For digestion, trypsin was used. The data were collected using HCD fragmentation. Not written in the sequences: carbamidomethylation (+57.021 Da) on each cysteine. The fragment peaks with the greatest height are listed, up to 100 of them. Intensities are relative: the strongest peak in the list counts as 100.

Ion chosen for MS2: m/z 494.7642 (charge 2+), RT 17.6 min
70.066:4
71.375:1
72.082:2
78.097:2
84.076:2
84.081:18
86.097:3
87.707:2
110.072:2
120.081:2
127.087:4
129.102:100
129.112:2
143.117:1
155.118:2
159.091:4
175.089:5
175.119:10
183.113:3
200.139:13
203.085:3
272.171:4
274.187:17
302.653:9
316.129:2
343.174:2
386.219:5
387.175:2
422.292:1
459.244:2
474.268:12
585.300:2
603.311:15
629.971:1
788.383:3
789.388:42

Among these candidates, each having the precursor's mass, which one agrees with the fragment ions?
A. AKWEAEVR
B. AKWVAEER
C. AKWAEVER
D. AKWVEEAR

Option A. Match counts for b and y ions: 8 for A, 6 for B, 6 for C and 6 for D.

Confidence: 99%
Annotation:
72.082  immonium V
84.081  immonium K-NH3
129.112  immonium R
159.091  immonium W
175.119  y1
183.113  b2-NH3
200.139  b2
274.187  y2
316.129  internal WE
386.219  b3
459.244  y7(2+)
474.268  y4
585.300  y5-H2O
603.311  y5
789.388  y6